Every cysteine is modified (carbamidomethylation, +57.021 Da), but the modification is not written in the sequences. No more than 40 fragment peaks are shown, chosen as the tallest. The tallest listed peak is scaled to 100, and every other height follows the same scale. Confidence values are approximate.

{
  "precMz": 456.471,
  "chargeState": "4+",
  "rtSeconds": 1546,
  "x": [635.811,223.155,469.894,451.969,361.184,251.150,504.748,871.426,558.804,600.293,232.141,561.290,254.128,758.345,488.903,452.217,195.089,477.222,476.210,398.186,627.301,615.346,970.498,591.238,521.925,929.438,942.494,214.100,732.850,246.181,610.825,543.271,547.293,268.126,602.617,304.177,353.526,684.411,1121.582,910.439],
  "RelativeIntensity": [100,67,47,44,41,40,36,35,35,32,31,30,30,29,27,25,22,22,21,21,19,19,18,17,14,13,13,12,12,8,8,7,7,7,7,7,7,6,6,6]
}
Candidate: QMVGHANRPLQDDEGR
Conf.: very high
Modified residues: none; Intensity explained: 53%; Bond coverage: 11 of 15; Order not shown by the fragments: Q1-M2, P9-Q11, G15-R16
Assigned peaks: internal GH at 195.09, y2 at 232.14, b5-H2O²⁺ at 268.13, y3 at 361.18, b4-H2O at 398.19, precursor-H2O⁴⁺ at 451.97, precursor-NH3⁴⁺ at 452.22, y12³⁺ at 469.89, y4 at 476.21, y13³⁺ at 488.90, y14³⁺ at 521.93, y9²⁺ at 543.27, y5 at 591.24, y10²⁺ at 600.29, y11-NH3²⁺ at 627.30, y11²⁺ at 635.81, y13²⁺ at 732.85, y8 at 929.44

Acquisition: The sample is from Homo sapiens. The sample: run type: fraction series; material: cell lysate tryptic digest; method: 2D SCX-RP UHPLC-MS/MS, short gradients; fraction: SCX 100 mM salt step. The fragmentation method was HCD.